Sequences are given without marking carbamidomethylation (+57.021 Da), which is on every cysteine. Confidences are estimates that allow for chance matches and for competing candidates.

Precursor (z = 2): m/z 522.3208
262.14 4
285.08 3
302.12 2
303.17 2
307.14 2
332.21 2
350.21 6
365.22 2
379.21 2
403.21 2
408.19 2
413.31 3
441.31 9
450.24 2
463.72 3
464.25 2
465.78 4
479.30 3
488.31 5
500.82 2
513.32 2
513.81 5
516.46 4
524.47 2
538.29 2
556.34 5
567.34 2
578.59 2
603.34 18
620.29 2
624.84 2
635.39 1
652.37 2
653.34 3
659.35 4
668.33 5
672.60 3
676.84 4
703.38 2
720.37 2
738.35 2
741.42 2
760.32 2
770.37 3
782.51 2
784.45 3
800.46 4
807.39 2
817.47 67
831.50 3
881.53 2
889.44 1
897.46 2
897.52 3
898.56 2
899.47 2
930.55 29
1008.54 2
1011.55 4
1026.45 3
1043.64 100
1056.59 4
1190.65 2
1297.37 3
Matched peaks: 262.14 (y2 +DK), 488.31 (y4 +LI), 603.34 (y5 +D), 817.47 (y6 +K(hib)), 930.55 (y7 +L), 465.78 (y7²⁺), 441.31 (b3 +LLK(hib)), 556.34 (b4 +D), 782.51 (b6 +LI), 897.52 (b7 +D), 800.46 (y6-NH3), 413.31 (a3), 513.32 (precursor-H2O²⁺), 513.81 (precursor-NH3²⁺), 1043.64 (precursor)
Rank 1: LLK(hib)DLIDK
Conf.: 0.90
Also possible: none close
Formula: C48H86N10O15 | Explained intensity: 68% | Protein match: Endoplasmic reticulum aminopeptidase 1 (Erap1, Q9EQH2) | Residues: 695-702 | Species: Mus musculus | Neutral mass: 1042.627 Da

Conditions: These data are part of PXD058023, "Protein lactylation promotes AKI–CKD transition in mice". The sample under study is from Mus musculus. The sample: material: kidney. Digestion protease: trypsin. Acquisition instrument: timsTOF Pro. Charge deconvolution was applied to those fragments whose charge was readable.